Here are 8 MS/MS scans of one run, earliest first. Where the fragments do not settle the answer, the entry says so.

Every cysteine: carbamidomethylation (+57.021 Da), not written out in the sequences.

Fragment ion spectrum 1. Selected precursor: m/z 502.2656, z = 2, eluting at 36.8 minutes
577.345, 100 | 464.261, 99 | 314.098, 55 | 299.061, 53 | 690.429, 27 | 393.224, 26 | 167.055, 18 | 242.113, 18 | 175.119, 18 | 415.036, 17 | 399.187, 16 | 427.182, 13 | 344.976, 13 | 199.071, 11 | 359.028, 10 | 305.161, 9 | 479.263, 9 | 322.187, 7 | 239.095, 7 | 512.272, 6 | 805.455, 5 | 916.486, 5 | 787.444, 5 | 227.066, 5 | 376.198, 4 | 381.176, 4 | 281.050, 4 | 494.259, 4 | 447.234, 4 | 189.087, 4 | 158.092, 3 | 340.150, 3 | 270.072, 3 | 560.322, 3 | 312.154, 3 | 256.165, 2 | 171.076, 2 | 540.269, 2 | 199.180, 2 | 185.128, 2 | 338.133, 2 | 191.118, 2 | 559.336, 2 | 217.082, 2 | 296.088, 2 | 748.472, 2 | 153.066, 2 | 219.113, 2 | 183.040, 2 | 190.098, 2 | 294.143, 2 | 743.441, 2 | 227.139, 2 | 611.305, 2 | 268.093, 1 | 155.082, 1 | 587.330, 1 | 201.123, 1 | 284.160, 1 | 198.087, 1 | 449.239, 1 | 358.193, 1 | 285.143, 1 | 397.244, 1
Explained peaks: {"y1 +R": 175.119, "y2 +F": 322.187, "y3 +A": 393.224, "y4 +A": 464.261, "y5 +L": 577.345, "y6 +I": 690.429, "y7 +D": 805.455, "b2 +D(-18.01)T": 199.071, "b3 +D": 314.098, "b4 +I": 427.182, "b5 +L": 540.269, "b6 +A": 611.305, "y1-NH3": 158.092, "y2-NH3": 305.161, "y3-NH3": 376.198, "y4-NH3": 447.234, "y5-NH3": 560.322, "y7-H2O": 787.444, "b3-H2O": 296.088, "a2": 171.076, "a4": 399.187, "a5": 512.272, "int(LA)": 185.128, "int(TD-CO)": 189.087, "int(AF-CO)": 191.118, "int(TD)": 217.082, "int(AF)": 219.113, "int(LAA)": 256.165}
Assignment: D(-18.01)TDILAAFR [less likely, 30%]; else DT(-18.01)DILAAFR [less likely, 30%]; else DTD(-18.01)ILAAFR [less likely, 30%]
Positional isomers that this scan does not fully resolve.

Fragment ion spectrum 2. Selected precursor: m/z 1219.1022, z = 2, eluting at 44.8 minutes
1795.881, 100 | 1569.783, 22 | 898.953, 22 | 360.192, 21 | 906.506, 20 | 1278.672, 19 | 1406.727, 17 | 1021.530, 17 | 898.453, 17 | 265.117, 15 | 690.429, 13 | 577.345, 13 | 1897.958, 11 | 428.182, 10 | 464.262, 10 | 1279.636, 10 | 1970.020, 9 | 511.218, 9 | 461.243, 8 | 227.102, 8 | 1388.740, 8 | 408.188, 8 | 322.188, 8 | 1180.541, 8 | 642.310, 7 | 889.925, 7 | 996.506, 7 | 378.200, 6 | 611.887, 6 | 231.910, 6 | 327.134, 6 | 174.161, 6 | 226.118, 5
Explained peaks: {"y2 +FR": 322.188, "y4 +AA": 464.262, "y5 +L": 577.345, "y6 +I": 690.429, "y8 +TD": 906.506, "y9 +D": 1021.530, "y11 +TK(+27.99)": 1278.672, "y12 +Q": 1406.727, "y13 +Y": 1569.783, "y15 +PE": 1795.881, "y15^2": 898.453, "b3 +LTY": 378.200, "b5 +YT": 642.310, "y12-H2O": 1388.740, "y15-NH3^2": 889.925, "b3-H2O": 360.192, "int(PE)": 227.102, "int(TY)": 265.117, "int(YY)": 327.134, "int(TYY)": 428.182, "y15^2 M+1": 898.953}
Assignment: LTYYTPEYQTK(+27.99)DTDILAAFR [more likely than not, 75%]; else LTYYTPEYQT(+27.99)KDTDILAAFR [less likely, 15%]
Positional isomers that this scan does not fully resolve.

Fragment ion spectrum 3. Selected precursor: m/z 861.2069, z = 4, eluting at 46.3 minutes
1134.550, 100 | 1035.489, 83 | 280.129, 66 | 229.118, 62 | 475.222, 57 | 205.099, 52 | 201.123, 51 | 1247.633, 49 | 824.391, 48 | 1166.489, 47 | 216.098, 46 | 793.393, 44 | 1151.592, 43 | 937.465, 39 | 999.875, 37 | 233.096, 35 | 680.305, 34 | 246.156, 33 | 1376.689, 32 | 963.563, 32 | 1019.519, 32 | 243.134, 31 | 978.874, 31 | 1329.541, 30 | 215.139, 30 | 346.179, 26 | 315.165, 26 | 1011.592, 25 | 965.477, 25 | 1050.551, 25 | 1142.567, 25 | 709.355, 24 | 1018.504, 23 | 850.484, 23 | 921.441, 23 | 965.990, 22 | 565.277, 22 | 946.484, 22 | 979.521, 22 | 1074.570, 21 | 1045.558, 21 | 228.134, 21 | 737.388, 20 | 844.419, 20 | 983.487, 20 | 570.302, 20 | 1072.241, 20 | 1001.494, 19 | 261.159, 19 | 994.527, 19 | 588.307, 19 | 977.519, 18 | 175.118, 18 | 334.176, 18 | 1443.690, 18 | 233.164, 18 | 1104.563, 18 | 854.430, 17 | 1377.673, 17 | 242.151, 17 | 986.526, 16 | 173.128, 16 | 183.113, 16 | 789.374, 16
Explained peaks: {"y7": 709.355, "y8 +D": 824.391, "y9 +I": 937.465, "y10 +I": 1050.551, "y11 +T": 1151.592, "y20^2": 1074.570, "y27^3": 999.875, "b2 +LD": 229.118, "y7-H2O^2": 346.179, "y11-NH3": 1134.550, "y12-NH3": 1247.633, "a2": 201.123, "int(GIG)": 228.134, "int(SGIG)": 315.165}
Assignment: LDSQPELFIHIIPDKTNNTLTIIDSGIGM(+15.99)TK with an M+1 precursor [highly likely, 85%]; else anything else [less likely, 15%]
Monoisotopic mass: 3439.7909 Da
Cleavages seen: 8 of 30
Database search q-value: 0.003
Order not shown by the fragments: L1-D2, S3-Q4, P5-I11, I12-L20, S25-K31

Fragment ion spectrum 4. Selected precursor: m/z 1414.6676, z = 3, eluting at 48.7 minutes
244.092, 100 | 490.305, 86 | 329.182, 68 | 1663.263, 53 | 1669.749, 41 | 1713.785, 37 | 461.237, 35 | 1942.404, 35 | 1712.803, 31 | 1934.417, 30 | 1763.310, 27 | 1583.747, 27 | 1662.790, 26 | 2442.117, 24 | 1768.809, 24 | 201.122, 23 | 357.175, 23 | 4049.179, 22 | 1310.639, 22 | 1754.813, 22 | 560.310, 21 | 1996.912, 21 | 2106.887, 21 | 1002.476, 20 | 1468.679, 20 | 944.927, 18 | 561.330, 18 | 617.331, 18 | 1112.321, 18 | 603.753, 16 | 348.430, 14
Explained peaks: {"y4": 490.305, "y5 +A": 561.330, "y11": 1310.639, "y13 +AS": 1468.679, "y15 +SN": 1669.749, "y16 +V": 1768.809, "y30^2": 1663.263, "y31^2 +V": 1712.803, "b3 +GAD": 244.092, "b4 +I": 357.175, "y35-NH3^2": 1934.417, "a4": 329.182, "int(PTYV)": 461.237, "int(PTYVV)": 560.310, "int(PTYVVG)": 617.331}
Assignment: GADIPTYVVGVN(+0.98)EQDYSHEVANIVSNASCTTNCLAPFVK with an M+1 precursor [about even, 40%]; else GADIPTYVVGVNEQDYSHEVAN(+0.98)IVSNASCTTNCLAPFVK with an M+1 precursor [less likely, 35%]; else GADIPTYVVGVNEQ(+0.98)DYSHEVANIVSNASCTTNCLAPFVK with an M+1 precursor [less likely, 10%]; else anything else [less likely, 15%]

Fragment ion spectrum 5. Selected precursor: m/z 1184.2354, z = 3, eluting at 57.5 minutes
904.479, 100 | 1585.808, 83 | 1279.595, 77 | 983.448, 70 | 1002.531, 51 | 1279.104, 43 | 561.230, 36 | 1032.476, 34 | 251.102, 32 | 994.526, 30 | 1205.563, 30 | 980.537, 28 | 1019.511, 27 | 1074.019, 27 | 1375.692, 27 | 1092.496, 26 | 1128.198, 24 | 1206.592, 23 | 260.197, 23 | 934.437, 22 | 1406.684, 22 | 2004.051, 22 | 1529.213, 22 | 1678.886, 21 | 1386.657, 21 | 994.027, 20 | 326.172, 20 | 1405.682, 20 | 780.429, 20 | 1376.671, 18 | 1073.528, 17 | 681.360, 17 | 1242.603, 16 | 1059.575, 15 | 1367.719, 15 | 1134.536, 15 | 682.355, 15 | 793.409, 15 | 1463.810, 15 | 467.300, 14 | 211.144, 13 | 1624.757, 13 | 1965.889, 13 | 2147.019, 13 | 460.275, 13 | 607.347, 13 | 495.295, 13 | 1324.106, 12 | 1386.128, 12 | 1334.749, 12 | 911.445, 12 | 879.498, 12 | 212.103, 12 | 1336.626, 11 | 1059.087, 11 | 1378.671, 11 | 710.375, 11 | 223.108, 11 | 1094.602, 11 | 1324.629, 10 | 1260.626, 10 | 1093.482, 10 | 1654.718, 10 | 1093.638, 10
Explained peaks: {"y2 +LK": 260.197, "y4 +AE": 460.275, "y5 +F": 607.347, "y8 +PEA": 904.479, "y9 +D": 1019.511, "y10 +D": 1134.536, "y11 +A": 1205.563, "y13 +GL": 1375.692, "y15 +PL": 1585.808, "y15^2": 793.409, "y21^2": 1092.496, "y24^2 +PLY": 1279.104, "y25^2 +D": 1336.626, "y26^2 +V": 1386.128, "b6": 495.295, "b8 +GE": 681.360, "b9 +V": 780.429, "b10 +V": 879.498, "b11 +D": 994.526, "b14 +PLY": 1367.719, "b20": 1965.889, "y17-H2O^2": 934.437, "y31-H2O^2": 1624.757, "a6": 467.300, "int(PL)": 211.144, "int(GGP)": 212.103, "int(DPL)": 326.172, "y24^2 M+1": 1279.595}
Assignment: VAGGPLGEVVDPLYPGGSFDPLGLADDPEAFAELK with a calcium ion in place of two protons (+37.947 Da) (unlocalised) [about even, 40%]; else anything else [about even, 60%]

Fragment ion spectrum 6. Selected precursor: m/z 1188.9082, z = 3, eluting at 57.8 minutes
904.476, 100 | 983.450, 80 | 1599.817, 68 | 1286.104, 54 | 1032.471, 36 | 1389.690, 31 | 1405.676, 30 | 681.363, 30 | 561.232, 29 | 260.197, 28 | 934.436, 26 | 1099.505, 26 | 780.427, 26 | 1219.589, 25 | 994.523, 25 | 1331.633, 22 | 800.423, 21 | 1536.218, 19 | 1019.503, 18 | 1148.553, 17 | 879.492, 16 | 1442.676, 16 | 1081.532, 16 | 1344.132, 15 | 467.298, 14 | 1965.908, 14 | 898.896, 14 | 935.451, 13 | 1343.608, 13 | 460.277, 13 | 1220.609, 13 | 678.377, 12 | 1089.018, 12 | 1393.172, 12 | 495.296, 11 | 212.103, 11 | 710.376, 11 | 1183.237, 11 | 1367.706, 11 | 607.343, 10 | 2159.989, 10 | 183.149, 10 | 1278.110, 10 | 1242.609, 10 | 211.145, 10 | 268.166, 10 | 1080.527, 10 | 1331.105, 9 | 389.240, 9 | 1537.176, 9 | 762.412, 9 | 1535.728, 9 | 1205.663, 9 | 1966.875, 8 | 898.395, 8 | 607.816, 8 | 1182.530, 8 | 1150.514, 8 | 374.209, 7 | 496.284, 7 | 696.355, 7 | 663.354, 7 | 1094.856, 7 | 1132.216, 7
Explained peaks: {"y2 +LK": 260.197, "y3 +E": 389.240, "y4 +A": 460.277, "y5 +F": 607.343, "y6 +A": 678.377, "y8 +PE": 904.476, "y9 +D": 1019.503, "y10 +E": 1148.553, "y11 +A": 1219.589, "y13 +GL": 1389.690, "y15 +PL": 1599.817, "y15^2": 800.423, "y21^2": 1099.505, "y24^2 +PLY": 1286.104, "y25^2 +D": 1343.608, "y26^2 +V": 1393.172, "y27^2 +V": 1442.676, "y29^2 +GE": 1535.728, "b6": 495.296, "b8 +GE": 681.363, "b9 +V": 780.427, "b10 +V": 879.492, "b11 +D": 994.523, "b14 +PLY": 1367.706, "b20": 1965.908, "b8-H2O": 663.354, "b9-H2O": 762.412, "a6": 467.298, "precursor-NH3^3": 1183.237, "int(PL-CO)": 183.149, "int(PL)": 211.145, "int(GGP)": 212.103, "int(GPL)": 268.166, "int(PLY)": 374.209, "y29^2 M+1": 1536.218}
Assignment: VAGGPLGEVVDPLYPGGSFDPLGLAEDPEAFAELK and a calcium ion in place of two protons (+37.947 Da), position not fixed by the fragments [highly likely, 90%]

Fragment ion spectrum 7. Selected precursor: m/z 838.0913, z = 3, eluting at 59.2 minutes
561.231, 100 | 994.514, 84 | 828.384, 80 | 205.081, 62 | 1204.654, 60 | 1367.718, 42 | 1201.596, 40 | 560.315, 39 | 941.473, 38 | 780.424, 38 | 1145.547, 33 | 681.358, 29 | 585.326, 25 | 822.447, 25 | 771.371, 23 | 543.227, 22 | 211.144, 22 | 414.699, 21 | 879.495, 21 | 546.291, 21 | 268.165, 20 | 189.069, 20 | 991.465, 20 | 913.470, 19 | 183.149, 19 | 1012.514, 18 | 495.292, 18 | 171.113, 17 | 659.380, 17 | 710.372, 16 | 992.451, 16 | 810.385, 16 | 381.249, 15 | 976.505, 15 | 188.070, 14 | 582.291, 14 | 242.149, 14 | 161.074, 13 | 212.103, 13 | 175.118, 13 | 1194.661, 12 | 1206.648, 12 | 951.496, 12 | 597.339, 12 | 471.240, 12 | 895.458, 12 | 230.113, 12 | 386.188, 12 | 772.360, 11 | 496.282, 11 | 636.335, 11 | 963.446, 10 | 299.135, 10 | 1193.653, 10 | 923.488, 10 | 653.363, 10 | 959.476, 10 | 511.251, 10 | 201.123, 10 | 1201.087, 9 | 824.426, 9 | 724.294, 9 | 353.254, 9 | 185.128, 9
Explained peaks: {"y2 +AD": 205.081, "y6": 585.326, "y10": 991.465, "y12 +PG": 1145.547, "b2 +VA": 171.113, "b6": 495.292, "b8 +GE": 681.358, "b9 +V": 780.424, "b10 +V": 879.495, "b11 +D": 994.514, "b13 +PL": 1204.654, "b14 +Y": 1367.718, "b11-H2O": 976.505, "a8": 653.363, "int(GGP)": 212.103, "int(GLA)": 242.149, "int(GPL)": 268.165, "int(PGGS)": 299.135, "int(PLGL)": 381.249, "int(PGGSFD)": 561.231}
Assignment: VAGGPLGEVVDPLYPGGSFDPLGLAD [highly likely, 90%]
Monoisotopic mass: 2511.2533 Da
Cleavages seen: 11 of 25
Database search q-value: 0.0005
Cleavage: one end was not made by the enzyme
Order not shown by the fragments: V1-A2, G3-L6, G7-E8, P12-L13, P15-G16, G17-D20, P21-L24, A25-D26

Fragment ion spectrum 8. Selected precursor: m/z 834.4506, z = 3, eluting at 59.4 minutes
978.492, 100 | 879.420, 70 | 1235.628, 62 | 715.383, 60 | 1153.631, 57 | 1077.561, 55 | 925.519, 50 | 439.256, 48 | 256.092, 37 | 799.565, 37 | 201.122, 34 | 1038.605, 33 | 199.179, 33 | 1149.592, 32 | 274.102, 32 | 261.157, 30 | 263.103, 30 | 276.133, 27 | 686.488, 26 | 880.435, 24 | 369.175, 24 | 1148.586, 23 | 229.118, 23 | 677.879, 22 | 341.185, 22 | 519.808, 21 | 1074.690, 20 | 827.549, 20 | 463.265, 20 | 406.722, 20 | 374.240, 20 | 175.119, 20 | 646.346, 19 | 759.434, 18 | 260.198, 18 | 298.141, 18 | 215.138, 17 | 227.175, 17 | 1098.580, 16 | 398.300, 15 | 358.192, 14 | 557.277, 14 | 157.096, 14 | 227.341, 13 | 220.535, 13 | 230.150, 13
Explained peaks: {"y2 +NK": 261.157, "y3 +L": 374.240, "y7": 879.420, "y8 +V": 978.492, "y9 +V": 1077.561, "y10 +A": 1148.586, "y11 +S": 1235.628, "b2 +IL": 227.175, "b7": 715.383, "b9 +PL": 925.519, "b10 +L": 1038.605, "b11 +D": 1153.631, "a2": 199.179, "int(IS)": 201.122, "int(LD)": 229.118, "int(DF)": 263.103, "int(PLLD)": 439.256, "y10 M+1": 1149.592}
Assignment: ILLGM(+15.99)GNPLLDISAVVDQDFLNK [almost certain, 99%]
Monoisotopic mass: 2500.3247 Da
Cleavages seen: 12 of 22
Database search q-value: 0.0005
Cleavage: one end was not made by the enzyme
Order not shown by the fragments: L3-N7, P8-L9, D17-F20, N22-K23

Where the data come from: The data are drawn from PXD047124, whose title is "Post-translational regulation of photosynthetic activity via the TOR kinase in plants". This one is from Nicotiana benthamiana. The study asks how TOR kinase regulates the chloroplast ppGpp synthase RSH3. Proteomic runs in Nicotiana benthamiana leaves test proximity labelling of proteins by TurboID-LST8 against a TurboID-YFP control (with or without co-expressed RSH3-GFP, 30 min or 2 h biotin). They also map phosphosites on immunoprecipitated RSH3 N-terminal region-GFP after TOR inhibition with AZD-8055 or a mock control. Digestion enzyme: trypsin. The instrument in this experiment was Q Exactive; ions were fragmented by HCD.